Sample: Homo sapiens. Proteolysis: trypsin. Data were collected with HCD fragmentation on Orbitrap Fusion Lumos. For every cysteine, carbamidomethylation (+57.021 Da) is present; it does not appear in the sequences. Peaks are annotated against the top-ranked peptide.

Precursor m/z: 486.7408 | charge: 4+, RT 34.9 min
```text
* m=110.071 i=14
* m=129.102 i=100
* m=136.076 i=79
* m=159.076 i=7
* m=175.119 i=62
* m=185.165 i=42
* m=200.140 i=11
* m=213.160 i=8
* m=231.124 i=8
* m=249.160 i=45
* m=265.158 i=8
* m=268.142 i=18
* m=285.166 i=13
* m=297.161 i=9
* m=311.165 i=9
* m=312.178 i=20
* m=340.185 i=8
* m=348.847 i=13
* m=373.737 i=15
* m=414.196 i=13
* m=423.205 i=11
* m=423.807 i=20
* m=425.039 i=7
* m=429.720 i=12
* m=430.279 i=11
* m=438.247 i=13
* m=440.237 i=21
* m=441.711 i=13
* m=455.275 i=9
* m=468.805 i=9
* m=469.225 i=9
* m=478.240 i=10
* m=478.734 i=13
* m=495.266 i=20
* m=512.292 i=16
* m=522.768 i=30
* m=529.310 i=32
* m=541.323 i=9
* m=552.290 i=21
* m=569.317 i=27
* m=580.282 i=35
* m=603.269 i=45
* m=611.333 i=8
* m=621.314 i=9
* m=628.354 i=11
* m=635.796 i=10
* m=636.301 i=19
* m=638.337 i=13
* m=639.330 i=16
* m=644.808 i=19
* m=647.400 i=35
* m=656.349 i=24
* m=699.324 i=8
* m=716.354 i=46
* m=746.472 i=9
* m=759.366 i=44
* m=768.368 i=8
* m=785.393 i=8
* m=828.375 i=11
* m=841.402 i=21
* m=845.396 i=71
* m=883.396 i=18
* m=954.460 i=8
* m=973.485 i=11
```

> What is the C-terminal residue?
Arginine, written R.

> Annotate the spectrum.
175.119,y1 +R
312.178,y2 +H
440.237,y3 +Q
603.269,y4 +M[Dioxidation]
716.354,y5 +I
845.396,y6 +E
423.205,y6 2+
973.485,y7 +K
522.768,y8 2+ +A
348.847,y8 3+
580.282,y9 2+ +D
644.808,y10 2+ +E
285.166,b2 +QR
455.275,b4 +LG
512.292,b5 +G
569.317,b6 +G
656.349,b7 +S
785.393,b8 +E
699.324,y5-NH3
828.375,y6-NH3
414.196,y6-H2O 2+
478.240,y7-H2O 2+
478.734,y7-NH3 2+
635.796,y10-H2O 2+
268.142,b2-NH3
438.247,b4-NH3
495.266,b5-NH3
552.290,b6-NH3
638.337,b7-H2O
639.330,b7-NH3
768.368,b8-NH3
883.396,b9-NH3
441.711,b9-H2O 2+
541.323,a6
628.354,a7
200.140,AK internal
110.071,imm(H)

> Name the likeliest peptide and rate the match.
  QRLGGGSEDAKEIM[Dioxidation]QHR (highly likely, 90%)

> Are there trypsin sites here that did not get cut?
The chain stayed uncut after R2 and K11, which makes 2.

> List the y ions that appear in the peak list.
y1, y2, y3, y4, y5, y6, y7, y8, y9 and y10.

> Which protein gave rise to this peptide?
RAC-alpha serine/threonine-protein kinase (AKT1, P31749), residues 390 to 406.

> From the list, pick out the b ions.
b2, b4, b5, b6, b7 and b8.